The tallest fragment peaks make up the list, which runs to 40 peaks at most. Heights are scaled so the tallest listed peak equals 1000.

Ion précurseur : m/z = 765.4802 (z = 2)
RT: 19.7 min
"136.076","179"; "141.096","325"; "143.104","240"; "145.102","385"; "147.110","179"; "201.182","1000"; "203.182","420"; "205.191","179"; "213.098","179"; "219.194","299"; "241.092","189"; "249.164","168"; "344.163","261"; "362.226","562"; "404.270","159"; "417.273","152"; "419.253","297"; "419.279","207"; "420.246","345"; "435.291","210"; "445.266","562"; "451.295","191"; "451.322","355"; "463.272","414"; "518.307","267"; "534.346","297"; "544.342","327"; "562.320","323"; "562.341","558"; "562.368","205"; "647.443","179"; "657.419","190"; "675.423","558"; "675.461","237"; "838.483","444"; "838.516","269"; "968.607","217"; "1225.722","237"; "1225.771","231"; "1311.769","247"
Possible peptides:
- (+304.21)-GTVLYLQK(+304.21) (0.98)
PTMs: an iTRAQ 8-plex tag on the N-terminus and an iTRAQ 8-plex tag on K8; Calculated monoisotopic mass: 1528.9438 Da; Precursor mass error: +1.3 ppm; Explained intensity: 40%; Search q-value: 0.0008; Measured neutral mass: 1528.946 Da; Order not fixed by the main ion series: L6-Q7
Marked peaks:
m/z 451.32: y1
m/z 968.61: y5
m/z 534.35: y6++
m/z 362.23: b1
m/z 463.27: b2
m/z 562.34: b3
m/z 675.42: b4
m/z 838.48: b5
m/z 445.27: b2-H2O
m/z 544.34: b3-H2O
m/z 657.42: b4-H2O
m/z 435.29: a2
m/z 136.08: imm(Y)

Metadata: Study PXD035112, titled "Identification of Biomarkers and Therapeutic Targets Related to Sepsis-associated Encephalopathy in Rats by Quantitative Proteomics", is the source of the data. The specimen is from Rattus norvegicus. Experimental condition: strain: Sprague-Dawley; material: whole brain tissue; time: 24 h after surgery; mixed groups: cecal ligation and puncture sepsis and sham surgery. The proteins were cleaved with trypsin. MS/MS acquired on TripleTOF 5600.